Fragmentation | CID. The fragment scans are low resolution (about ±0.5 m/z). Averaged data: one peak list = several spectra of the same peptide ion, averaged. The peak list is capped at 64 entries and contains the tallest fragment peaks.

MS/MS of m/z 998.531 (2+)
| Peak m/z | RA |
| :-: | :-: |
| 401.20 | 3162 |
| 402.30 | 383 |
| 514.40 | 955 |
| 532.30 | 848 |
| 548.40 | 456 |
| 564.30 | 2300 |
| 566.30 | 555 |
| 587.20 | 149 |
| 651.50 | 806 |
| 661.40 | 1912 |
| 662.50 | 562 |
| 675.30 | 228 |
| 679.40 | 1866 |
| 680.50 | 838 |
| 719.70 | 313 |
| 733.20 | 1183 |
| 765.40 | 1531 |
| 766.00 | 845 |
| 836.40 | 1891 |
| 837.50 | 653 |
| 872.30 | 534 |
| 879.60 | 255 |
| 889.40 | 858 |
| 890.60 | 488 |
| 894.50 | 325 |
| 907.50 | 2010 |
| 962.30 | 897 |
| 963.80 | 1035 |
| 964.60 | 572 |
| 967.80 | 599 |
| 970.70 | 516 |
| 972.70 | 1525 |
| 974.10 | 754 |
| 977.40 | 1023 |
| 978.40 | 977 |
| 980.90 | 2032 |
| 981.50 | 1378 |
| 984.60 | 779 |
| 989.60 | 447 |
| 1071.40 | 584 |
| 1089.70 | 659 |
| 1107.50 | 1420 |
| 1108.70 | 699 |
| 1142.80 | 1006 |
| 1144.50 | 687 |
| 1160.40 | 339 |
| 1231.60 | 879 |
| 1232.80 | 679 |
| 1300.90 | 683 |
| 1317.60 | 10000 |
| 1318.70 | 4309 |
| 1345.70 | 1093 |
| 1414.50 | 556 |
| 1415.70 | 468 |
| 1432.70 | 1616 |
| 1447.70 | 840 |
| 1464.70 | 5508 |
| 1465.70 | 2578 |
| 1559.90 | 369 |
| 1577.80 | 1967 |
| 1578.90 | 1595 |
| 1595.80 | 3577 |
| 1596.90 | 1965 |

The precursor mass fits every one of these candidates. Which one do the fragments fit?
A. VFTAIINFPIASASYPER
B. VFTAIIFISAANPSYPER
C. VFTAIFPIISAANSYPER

C = VFTAIFPIISAANSYPER. b and y ions that find a matching peak: 10 for A, 10 for B and 20 for C.

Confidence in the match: 99%
Assigned peaks: y12 = 1317.60; y13 = 1464.70; y12 13C = 1318.70; b15 = 1595.80; y3 = 401.20; y13 13C = 1465.70; y4 = 564.30; y8 = 907.50; y14 = 1577.80; b15 13C = 1596.90; b6-H2O = 661.40; y7 = 836.40; b6 = 679.40; b14 = 1432.70; y14 13C = 1578.90; y6 = 765.40; y10 = 1107.50; b13 = 1345.70; y9-NH3 = 977.40; b5-H2O = 514.40; b12 = 1231.60; b8 or y8-H2O = 889.40; b5 = 532.30; y13-NH3 = 1447.70; b6 13C = 680.50; b9-H2O = 984.60; y10 13C = 1108.70; b10 = 1089.70; y7 13C = 837.50; b6-H2O 13C = 662.50; prec-H2O++ = 989.60; y3 13C = 402.30; y14-H2O = 1559.90